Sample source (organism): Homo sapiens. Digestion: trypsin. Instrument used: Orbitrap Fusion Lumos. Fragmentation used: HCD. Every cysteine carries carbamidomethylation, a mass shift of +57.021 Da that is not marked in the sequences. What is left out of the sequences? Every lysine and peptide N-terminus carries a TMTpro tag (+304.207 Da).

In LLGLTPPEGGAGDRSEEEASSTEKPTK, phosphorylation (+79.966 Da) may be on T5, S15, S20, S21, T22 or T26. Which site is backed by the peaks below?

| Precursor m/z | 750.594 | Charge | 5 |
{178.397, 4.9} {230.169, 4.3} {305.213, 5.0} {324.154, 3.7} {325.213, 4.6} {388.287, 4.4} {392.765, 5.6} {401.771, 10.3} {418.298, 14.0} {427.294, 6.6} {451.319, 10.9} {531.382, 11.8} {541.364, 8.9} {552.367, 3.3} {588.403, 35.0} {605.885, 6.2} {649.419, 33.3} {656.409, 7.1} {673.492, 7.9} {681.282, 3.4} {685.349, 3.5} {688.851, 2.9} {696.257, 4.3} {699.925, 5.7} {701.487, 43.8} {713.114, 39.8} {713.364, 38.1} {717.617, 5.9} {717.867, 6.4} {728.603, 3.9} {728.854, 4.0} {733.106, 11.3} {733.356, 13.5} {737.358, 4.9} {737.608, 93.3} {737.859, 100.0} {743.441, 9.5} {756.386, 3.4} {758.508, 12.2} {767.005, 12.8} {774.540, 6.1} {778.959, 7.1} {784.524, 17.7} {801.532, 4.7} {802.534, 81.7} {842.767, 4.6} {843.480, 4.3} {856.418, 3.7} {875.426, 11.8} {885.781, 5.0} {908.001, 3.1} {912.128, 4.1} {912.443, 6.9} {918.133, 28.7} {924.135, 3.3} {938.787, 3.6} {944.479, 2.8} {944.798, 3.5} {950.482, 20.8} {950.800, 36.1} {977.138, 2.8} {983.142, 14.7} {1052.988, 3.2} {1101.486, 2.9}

The modification sits at S15, so the peptide is LLGLTPPEGGAGDRS(+79.97)EEEASSTEKPTK. S15 accounts for y8++ at 743.441, y9++ at 778.959 and y10++ at 843.480, which S20 cannot do. What is seen for y7++ at 699.925, y8++ at 743.441 and y9++ at 778.959 fits S15 and does not fit S21. ion(s): y6++ at 656.409, y8++ at 743.441 and y9++ at 778.959 | fits: S15 | does not fit: T22.

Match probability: 95%
Fragment annotation:
  802.534 b5
  701.487 b4
  950.800 y21+++
  588.403 b3
  649.419 y3
  784.524 b5-H2O
  983.142 y22+++
  418.298 b1
  531.382 b2
  875.426 y19+++
  451.319 y1
  743.441 y8++
  541.364 y4++
  673.492 a4
  778.959 y9++
  656.409 y6++
  605.885 y5++
  774.540 a5
  699.925 y7++
  305.213 cleaved tag
  325.213 y3++
  843.480 y10++
  856.418 y18+++
  324.154 internal PPE
  756.386 y14+++
  552.367 y2
  908.001 y11++